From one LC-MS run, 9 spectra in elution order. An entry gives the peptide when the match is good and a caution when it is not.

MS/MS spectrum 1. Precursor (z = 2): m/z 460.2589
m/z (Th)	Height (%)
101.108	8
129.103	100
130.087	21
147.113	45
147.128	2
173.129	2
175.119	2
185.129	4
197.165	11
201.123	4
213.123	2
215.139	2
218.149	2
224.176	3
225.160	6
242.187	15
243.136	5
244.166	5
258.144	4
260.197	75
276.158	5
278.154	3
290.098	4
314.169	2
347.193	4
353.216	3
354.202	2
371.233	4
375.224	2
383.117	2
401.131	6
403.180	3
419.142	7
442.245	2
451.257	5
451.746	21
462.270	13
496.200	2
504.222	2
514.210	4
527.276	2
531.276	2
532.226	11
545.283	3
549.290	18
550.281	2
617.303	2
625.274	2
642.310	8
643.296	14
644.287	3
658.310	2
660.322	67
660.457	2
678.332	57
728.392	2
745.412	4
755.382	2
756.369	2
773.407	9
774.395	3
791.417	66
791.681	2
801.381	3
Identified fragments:
y1-H2O: 129.103
y2: 260.197
b6: 660.322
y7: 791.417
y6: 678.332
y1: 147.113
parent-NH3++: 451.746
y1-NH3: 130.087
y5: 549.290
b2: 242.187
b6-NH3: 643.296
b7: 773.407
b6-H2O: 642.310
a1: 101.108
int ESSD: 419.142
b2-NH3: 225.160
int LE: 243.136
parent-H2O++: 451.257
b3: 371.233
int SSD: 290.098
a7: 745.412
b2-H2O: 224.176
int SSDL: 403.180
y7-NH3: 774.395
b3-H2O: 353.216
y3: 375.224
b3-NH3: 354.202
int LE-CO: 215.139
y5-H2O: 531.276
Best candidate: KLESSDLK
Assignment confidence: 0.50
Other contenders: KIESSDLK - 0.50
Precursor neutral mass: 918.503 Da

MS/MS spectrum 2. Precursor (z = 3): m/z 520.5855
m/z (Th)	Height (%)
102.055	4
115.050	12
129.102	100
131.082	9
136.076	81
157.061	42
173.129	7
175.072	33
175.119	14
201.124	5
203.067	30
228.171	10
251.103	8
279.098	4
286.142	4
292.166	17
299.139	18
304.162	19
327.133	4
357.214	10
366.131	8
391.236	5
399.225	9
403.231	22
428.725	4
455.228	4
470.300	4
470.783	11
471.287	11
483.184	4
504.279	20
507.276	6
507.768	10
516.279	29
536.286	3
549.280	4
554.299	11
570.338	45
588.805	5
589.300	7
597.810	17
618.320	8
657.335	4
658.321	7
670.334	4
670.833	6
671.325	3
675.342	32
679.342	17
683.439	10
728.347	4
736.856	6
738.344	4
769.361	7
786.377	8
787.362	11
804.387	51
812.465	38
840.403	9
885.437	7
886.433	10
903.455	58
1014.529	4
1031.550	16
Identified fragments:
imm Y: 136.076
y8: 903.455
y7: 804.387
a2: 175.072
y6: 675.342
b2: 203.067
y9++: 516.279
y3: 403.231
y4: 504.279
y2: 304.162
int YY-CO: 299.139
y11++: 679.342
y10++: 597.810
int YK: 292.166
y9: 1031.550
y1: 175.119
int YYKV: 554.299
y7-NH3: 787.362
y8-NH3: 886.433
int KV: 228.171
y9-NH3++: 507.768
int KVE: 357.214
y7-H2O: 786.377
b3: 366.131
y5: 618.320
int DY-CO: 251.103
y6-NH3: 658.321
y8-H2O: 885.437
int TV-CO: 173.129
y10-NH3++: 589.300
y11-NH3++: 670.833
y12++: 736.856
y9-H2O++: 507.276
int YKV: 391.236
int TV: 201.124
y10-H2O++: 588.805
int YY: 327.133
y12-NH3++: 728.347
y6-H2O: 657.335
y9-NH3: 1014.529
int VEG: 286.142
int DY: 279.098
y11-H2O++: 670.334
int YYK: 455.228
imm E: 102.055
b6-H2O: 738.344
Best candidate: SDYYKVEGNTVER
Assignment confidence: 0.99
From protein: Small ribosomal subunit protein eS31 (rps27ae, Q6M029)
Precursor neutral mass: 1558.735 Da

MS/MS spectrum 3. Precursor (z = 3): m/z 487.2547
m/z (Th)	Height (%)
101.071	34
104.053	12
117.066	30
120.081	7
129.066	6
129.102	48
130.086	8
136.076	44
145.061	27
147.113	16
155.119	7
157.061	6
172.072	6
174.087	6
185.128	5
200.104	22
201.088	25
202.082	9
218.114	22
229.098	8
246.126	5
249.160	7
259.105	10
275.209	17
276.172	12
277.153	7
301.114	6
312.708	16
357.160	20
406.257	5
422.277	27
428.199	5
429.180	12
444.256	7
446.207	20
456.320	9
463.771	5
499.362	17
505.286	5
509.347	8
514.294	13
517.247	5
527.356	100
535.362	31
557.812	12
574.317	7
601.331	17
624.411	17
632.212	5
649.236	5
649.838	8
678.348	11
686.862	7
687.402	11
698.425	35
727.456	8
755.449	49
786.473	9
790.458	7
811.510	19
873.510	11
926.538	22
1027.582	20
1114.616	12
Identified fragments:
y1-H2O: 129.102
imm Y: 136.076
y5: 698.425
y4: 535.362
a2: 117.066
b2: 145.061
y3: 422.277
y7: 926.538
y8: 1027.582
y6: 811.510
y10++: 601.331
y2: 275.209
y1: 147.113
y8++: 514.294
int FK: 276.172
y9++: 557.812
y9: 1114.616
y12-NH3++: 678.348
b3: 259.105
int NS: 202.082
y1-NH3: 130.086
y11-NH3++: 649.838
imm F: 120.081
int LY-CO: 249.160
int LY: 277.153
y12++: 686.862
int NS-CO: 174.087
int GN: 172.072
y6++: 406.257
y7++: 463.771
b7-NH3: 632.212
y8-H2O++: 505.286
Best candidate: SGNSSTDLYLFKK
Assignment confidence: 0.99
From protein: Peptide chain release factor subunit 1 (prf1, P61731)
Precursor neutral mass: 1458.742 Da
Likely co-fragmented peptide: VSVLNAEIK (2+), giving y5 574.317, y6 687.402, y7 786.473, y8 873.510

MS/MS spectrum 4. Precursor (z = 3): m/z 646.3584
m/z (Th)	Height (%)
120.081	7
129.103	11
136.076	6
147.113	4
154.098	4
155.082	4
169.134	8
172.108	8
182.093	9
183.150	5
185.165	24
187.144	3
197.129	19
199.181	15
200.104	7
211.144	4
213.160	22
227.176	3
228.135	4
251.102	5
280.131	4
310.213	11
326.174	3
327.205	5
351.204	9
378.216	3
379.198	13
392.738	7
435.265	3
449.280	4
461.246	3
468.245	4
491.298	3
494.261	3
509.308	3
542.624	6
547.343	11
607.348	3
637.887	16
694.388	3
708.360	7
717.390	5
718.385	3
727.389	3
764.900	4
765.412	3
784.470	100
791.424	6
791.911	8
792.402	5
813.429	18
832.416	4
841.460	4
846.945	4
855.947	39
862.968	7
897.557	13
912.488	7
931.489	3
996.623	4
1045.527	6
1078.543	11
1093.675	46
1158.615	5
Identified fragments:
a2: 185.165
b2: 213.160
y15++: 813.429
y1-H2O: 129.103
y13++: 708.360
y16++: 862.968
y15+++: 542.624
y9: 1045.527
y6: 717.390
y10: 1158.615
y1: 147.113
y7: 832.416
y14++: 764.900
y8: 931.489
Best candidate: IVVPIDAALNVDGERVEK
Assignment confidence: 0.90
From protein: Phosphoglycerate kinase (pgk, P62423)
Precursor neutral mass: 1936.053 Da
Likely co-fragmented peptide: QAPVIPLITGQR (2+), giving b2 200.104, y4 461.246, b5 509.308, y7 784.470, y8 897.557, y9 996.623, y10 1093.675

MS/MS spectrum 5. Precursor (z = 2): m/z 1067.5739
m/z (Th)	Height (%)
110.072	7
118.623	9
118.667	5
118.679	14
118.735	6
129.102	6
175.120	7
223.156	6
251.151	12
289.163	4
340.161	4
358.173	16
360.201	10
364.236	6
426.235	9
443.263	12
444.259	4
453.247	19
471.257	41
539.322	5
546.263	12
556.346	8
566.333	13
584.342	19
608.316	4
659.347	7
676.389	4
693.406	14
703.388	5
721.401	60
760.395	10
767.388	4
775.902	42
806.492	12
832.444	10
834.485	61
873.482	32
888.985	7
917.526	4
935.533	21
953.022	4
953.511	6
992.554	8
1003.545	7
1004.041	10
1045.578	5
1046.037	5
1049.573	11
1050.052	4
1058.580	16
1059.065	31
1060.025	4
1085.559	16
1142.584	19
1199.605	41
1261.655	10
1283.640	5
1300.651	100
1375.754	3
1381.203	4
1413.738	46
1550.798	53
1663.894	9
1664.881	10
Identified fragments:
y13: 1300.651
b9: 834.485
b8: 721.401
y15: 1550.798
y14: 1413.738
y15++: 775.902
y12: 1199.605
b6: 471.257
y8: 873.482
parent-NH3++: 1059.065
b10: 935.533
b7: 584.342
b6-H2O: 453.247
y11: 1142.584
b5: 358.173
y10: 1085.559
a8: 693.406
b7-H2O: 566.333
a6: 443.263
int IH: 251.151
a9: 806.492
y5: 546.263
b12: 1049.573
y16++: 832.444
y20++ M+1: 1004.041
y3: 360.201
b14: 1261.655
y7: 760.395
y16: 1663.894
a7: 556.346
b11: 992.554
y1: 175.120
imm H: 110.072
y20++: 1003.545
y6: 659.347
y17++: 888.985
int LIH: 364.236
int IH-CO: 223.156
b8-H2O: 703.388
b5-H2O: 340.161
y19++: 953.022
y2: 289.163
b10-H2O: 917.526
y15-NH3++: 767.388
Best candidate: GATGALIHITGGPDLTLGEANR
Assignment confidence: 0.99
From protein: Cell division protein FtsZ (ftsz2, Q6LX52)
Precursor neutral mass: 2133.133 Da

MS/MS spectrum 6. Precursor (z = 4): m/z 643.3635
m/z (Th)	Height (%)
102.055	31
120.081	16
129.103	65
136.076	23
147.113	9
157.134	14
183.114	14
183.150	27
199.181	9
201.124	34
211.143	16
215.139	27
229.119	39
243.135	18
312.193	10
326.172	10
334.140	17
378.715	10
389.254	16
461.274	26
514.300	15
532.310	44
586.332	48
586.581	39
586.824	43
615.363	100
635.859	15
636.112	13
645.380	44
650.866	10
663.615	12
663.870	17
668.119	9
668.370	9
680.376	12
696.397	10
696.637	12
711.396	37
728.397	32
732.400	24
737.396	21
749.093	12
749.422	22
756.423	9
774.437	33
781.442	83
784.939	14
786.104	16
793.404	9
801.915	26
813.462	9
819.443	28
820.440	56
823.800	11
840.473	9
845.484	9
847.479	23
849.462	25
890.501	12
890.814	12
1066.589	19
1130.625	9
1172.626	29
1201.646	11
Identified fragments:
y22+++: 781.442
y1-H2O: 129.103
y22++++: 586.332
y5: 532.310
b2: 229.119
y22++++ M+1: 586.581
y20+++: 711.396
a2: 201.124
y7: 774.437
imm E: 102.055
y4: 461.274
b14++: 749.422
y20++: 1066.589
y5-H2O: 514.300
y21+++: 749.093
b19+++: 680.376
y12: 1201.646
y7-H2O++: 378.715
b3: 326.172
int PLT: 312.193
y7-H2O: 756.423
y16-NH3++: 813.462
y1: 147.113
Best candidate: IDPLTMEKLSLKAGDAIEIAGKEK
Assignment confidence: 0.45
Other contenders: IDPLTMEKLSIKAGDAIEIAGKEK - 0.45
Precursor neutral mass: 2569.425 Da

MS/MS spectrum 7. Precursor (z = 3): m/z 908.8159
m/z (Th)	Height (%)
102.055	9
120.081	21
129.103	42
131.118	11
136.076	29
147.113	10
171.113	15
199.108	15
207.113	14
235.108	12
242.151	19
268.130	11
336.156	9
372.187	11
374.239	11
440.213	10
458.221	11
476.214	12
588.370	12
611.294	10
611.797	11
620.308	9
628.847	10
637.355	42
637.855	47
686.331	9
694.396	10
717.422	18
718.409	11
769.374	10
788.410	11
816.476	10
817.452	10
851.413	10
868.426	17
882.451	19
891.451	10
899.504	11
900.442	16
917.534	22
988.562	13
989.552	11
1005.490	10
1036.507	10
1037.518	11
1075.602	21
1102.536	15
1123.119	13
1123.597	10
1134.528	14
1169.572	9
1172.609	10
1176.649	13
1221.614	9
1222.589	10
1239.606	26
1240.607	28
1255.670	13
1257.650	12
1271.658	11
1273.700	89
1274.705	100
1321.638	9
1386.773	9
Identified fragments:
y12 M+1: 1274.705
y12: 1273.700
y12++ M+1: 637.855
y12++: 637.355
y1-H2O: 129.103
imm Y: 136.076
b12 M+1: 1240.607
b12: 1239.606
y8: 917.534
y10: 1075.602
imm F: 120.081
y6: 717.422
b8: 868.426
int PT: 199.108
int AV: 171.113
a2: 207.113
y9: 988.562
y12-H2O: 1255.670
y11: 1176.649
b2: 235.108
b5-H2O: 476.214
y5: 588.370
y3: 374.239
int SVNA: 372.187
b10-H2O M+1: 1037.518
y8-H2O: 899.504
y1: 147.113
b10-H2O: 1036.507
y12-NH3++: 628.847
b12-NH3: 1222.589
y7: 816.476
imm E: 102.055
b3: 336.156
b12-H2O: 1221.614
y13: 1386.773
b13-NH3: 1321.638
Best candidate: AYTSAFNLSVNAVIPTSATVETIVQK
Assignment confidence: 0.90
From protein: Large ribosomal subunit protein uL10 (rpl10, Q6M0L1)
Precursor neutral mass: 2723.426 Da

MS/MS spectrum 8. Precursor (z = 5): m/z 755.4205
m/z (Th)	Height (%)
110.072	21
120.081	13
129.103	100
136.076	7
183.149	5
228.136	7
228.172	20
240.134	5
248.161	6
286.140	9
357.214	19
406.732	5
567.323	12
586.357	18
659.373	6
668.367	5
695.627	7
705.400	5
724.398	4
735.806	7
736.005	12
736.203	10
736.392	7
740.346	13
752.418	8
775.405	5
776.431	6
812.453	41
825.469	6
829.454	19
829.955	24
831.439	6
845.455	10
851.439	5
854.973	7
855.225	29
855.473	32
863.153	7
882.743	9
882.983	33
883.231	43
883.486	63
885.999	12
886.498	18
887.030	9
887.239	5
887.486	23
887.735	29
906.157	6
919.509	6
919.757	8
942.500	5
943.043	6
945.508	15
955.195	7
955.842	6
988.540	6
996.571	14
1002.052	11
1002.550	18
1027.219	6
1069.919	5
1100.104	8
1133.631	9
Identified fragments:
y1-H2O: 129.103
y8: 883.486
y7: 812.453
y14++ M+1: 829.955
imm H: 110.072
b2: 228.172
y14++: 829.454
b3: 357.214
b17++ M+1: 1002.550
y5: 586.357
y15++ M+1: 886.498
b16++: 945.508
y9: 996.571
imm F: 120.081
y15++: 885.999
y10++: 567.323
b17++: 1002.052
y10: 1133.631
imm Y: 136.076
y2: 248.161
y12++: 705.400
b17+++: 668.367
y7++: 406.732
b12++: 724.398
Best candidate: VKEPLKSEFELFKEGQILFTYLHLAPEPQLTK
Assignment confidence: 0.90
From protein: Alanine dehydrogenase (ald, Q6LX40)
Precursor neutral mass: 3772.066 Da

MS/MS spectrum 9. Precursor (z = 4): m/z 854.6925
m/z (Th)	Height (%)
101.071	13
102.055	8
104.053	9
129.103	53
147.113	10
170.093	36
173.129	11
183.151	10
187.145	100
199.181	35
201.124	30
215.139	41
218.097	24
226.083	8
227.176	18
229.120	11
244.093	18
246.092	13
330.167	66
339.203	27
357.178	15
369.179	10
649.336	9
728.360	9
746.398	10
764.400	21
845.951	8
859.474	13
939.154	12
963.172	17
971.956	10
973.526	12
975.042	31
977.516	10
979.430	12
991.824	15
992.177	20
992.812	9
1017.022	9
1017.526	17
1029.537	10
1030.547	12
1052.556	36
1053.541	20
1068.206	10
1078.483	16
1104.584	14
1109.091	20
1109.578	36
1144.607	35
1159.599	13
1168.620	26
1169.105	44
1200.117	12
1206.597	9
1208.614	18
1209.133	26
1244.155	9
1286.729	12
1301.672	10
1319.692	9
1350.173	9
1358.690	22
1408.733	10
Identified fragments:
a2: 187.145
b3: 330.167
y1-H2O: 129.103
b2: 215.139
y19++: 1052.556
y21++: 1144.607
y4-NH3++: 201.124
y20++: 1109.091
y22++: 1208.614
y18++ M+1: 1017.526
y10: 1078.483
imm Q: 101.071
y22-NH3++: 1200.117
y9: 979.430
y29+++: 1029.537
y1: 147.113
y12-H2O: 1301.672
y23++: 1244.155
y12: 1319.692
y18++: 1017.022
y11: 1206.597
imm E: 102.055
Best candidate: TLDLSVVSNAQAIADEVEKILKVSEDDDTAVK
Assignment confidence: 0.90
From protein: Methyl-coenzyme M reductase subunit beta (HNP87_000171, A0A7J9NHD9)
Precursor neutral mass: 3414.741 Da

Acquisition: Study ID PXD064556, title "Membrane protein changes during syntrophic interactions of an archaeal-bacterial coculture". Species listed for the study: Nitratidesulfovibrio vulgaris str. Hildenborough and Methanococcus maripaludis S2. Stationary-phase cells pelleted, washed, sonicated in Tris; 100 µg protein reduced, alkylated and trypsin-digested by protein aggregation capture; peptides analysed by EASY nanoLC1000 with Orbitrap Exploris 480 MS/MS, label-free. Recorded for this sample: treatment: monoculture; material: whole cells; medium: CCMA medium, anaerobic, 37 °C; time: stationary phase. The enzyme used for digestion was trypsin. The instrument was Orbitrap Exploris 480, and the fragmentation method was HCD.